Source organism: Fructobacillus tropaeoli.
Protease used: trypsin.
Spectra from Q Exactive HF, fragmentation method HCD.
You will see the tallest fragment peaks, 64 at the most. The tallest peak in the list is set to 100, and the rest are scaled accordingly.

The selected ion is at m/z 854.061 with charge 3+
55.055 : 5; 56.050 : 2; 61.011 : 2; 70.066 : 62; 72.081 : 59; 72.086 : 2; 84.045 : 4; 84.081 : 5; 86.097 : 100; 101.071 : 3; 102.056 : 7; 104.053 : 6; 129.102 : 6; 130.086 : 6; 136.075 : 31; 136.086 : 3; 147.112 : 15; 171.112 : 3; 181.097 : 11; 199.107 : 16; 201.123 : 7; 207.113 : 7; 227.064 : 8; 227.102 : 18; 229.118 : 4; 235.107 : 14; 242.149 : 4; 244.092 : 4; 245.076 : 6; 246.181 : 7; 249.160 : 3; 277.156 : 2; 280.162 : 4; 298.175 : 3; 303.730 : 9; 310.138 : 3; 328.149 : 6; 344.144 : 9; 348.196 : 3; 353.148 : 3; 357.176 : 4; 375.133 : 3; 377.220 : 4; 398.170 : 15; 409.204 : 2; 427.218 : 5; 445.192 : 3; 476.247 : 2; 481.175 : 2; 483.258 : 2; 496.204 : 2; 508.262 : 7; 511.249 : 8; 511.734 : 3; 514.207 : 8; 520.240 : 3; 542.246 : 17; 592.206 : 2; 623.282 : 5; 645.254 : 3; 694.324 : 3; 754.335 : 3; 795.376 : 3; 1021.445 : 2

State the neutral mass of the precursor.
2559.161 Da = 3 × (m/z − 1.00728).

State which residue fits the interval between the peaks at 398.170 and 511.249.
For a gap of 113.079, the match is leucine or isoleucine (L/I), with residue mass 113.084.

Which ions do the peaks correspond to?
147.112 y1; 246.181 y2; 377.220 y3; 508.262 y4; 623.282 y5; 694.324 y6; 795.376 y7; 235.107 b2; 398.170 b3; 511.249 b4; 754.335 b6; 129.102 y1-H2O; 130.086 y1-NH3; 207.113 a2; 483.258 a4; 171.112 int(PT-CO); 181.097 int(PT-H2O); 199.107 int(PT); 201.123 int(TV); 227.064 int(ED-H2O); 227.102 int(PE); 229.118 int(VE); 242.149 int(LQ); 244.092 int(QD); 245.076 int(ED); 249.160 int(YL-CO); 277.156 int(YL); 298.175 int(PTV); 310.138 int(PET-H2O); 328.149 int(PET); 344.144 int(VED); 357.176 int(LQD); 375.133 int(QDM); 427.218 int(PTVE); 445.192 int(TVED); 476.247 int(AYLQ); 520.240 int(YLQD); 542.246 int(PTVED); 645.254 int(PETADM); 70.066 P immonium; 72.081 V immonium; 84.045 E-H2O immonium; 84.081 K-NH3 immonium; 86.097 L/I immonium; 101.071 Q immonium; 102.056 E immonium; 104.053 M immonium; 136.075 Y immonium

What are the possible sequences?
1. YAYLQDMPTVEDLPETADMMVK	99%

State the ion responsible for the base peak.
m/z 86.097 is labelled L/I immonium, which refers to the immonium ion of leucine or isoleucine.

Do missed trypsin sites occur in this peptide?
Zero missed sites.

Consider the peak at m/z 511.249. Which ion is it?
At m/z 511.249: b4, corresponding to the first 4 residues (YAYL), charge 1+.